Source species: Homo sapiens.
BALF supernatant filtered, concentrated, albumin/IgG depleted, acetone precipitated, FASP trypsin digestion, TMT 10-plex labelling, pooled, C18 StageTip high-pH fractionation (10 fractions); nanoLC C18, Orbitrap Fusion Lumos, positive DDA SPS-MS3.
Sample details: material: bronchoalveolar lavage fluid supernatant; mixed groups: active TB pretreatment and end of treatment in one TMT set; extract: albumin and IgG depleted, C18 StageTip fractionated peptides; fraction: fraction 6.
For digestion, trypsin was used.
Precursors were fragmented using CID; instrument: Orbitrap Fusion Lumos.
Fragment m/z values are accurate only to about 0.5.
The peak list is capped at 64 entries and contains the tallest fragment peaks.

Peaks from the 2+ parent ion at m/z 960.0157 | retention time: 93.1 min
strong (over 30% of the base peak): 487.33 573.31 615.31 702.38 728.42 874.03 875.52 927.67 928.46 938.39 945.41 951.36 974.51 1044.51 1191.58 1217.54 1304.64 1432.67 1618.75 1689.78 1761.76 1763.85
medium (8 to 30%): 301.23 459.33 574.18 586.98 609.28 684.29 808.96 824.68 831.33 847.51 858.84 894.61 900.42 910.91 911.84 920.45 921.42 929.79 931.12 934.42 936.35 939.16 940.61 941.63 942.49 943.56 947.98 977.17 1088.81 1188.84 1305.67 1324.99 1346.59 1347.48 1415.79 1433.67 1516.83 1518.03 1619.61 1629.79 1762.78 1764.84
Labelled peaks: 301.23 [b1], 459.33 [a2], 487.33 [b2], 573.31 [y5], 574.18 [y5 isotope], 615.31 [b3], 684.29 [y6-H2O], 702.38 [y6], 728.42 [b4], 831.33 [y7], 847.51 [a5], 875.52 [b5], 945.41 [y8], 951.36 [precursor-H2O++], 974.51 [b6], 1044.51 [y9], 1191.58 [y10], 1217.54 [b8], 1304.64 [y11], 1305.67 [y11 isotope], 1346.59 [b9], 1347.48 [b9 isotope], 1415.79 [b10-H2O or y12-NH3], 1432.67 [y12], 1516.83 [b11-H2O], 1618.75 [y13], 1619.61 [y13 isotope], 1629.79 [b12-H2O]
Putative peptide: (tmt)-AWQLFVNEESTIPR
P(correct): 0.99
Lower-ranked matches: none in contention
Modified residues: a TMT 6/10/11-plex tag on the N-terminus
Error: +0.9 ppm
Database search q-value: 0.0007
Protein: Polymeric immunoglobulin receptor (PIGR, P01833)
Position in protein: 341-354
Species: Homo sapiens
Observed mass: 1918.017 Da
Peptide ends: one end was not made by the enzyme
Order not shown by the fragments: S10-R14